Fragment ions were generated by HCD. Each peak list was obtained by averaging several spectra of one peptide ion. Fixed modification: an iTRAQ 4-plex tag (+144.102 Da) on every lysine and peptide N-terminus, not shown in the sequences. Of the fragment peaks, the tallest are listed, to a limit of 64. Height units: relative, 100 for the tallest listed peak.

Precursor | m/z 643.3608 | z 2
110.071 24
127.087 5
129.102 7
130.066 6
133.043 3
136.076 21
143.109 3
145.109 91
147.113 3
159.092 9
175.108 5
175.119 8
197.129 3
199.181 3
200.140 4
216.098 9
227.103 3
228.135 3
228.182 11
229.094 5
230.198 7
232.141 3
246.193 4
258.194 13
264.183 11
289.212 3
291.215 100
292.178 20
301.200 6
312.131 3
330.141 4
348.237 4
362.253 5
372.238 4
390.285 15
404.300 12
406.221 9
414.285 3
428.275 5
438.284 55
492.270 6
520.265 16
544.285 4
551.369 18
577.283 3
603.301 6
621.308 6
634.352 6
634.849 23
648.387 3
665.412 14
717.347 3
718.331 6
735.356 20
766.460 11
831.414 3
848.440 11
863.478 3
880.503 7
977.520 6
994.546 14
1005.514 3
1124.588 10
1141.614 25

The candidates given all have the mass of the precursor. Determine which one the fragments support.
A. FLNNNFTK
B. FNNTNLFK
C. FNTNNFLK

Best fit: B

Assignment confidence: 99%
Fragment matches: y1 (291.215); y2 (438.284); y3 (551.369); y4 (665.412); y5 (766.460); y6 (880.503); y7 (994.546); b1 (292.178); b2 (406.221); b3 (520.265); b4 (621.308); b5 (735.356); b6 (848.440); y4-NH3 (648.387); y6-NH3 (863.478); b4-H2O (603.301); b5-H2O (717.347); b5-NH3 (718.331); b6-NH3 (831.414); a1 (264.183); a3 (492.270); p-H2O^2 (634.352); p-NH3^2 (634.849); internal-NL-CO (200.140); internal-NT (216.098); internal-NL (228.135); internal-NN (229.094); internal-NNT-H2O (312.131); internal-NNT (330.141); tag ion (145.109)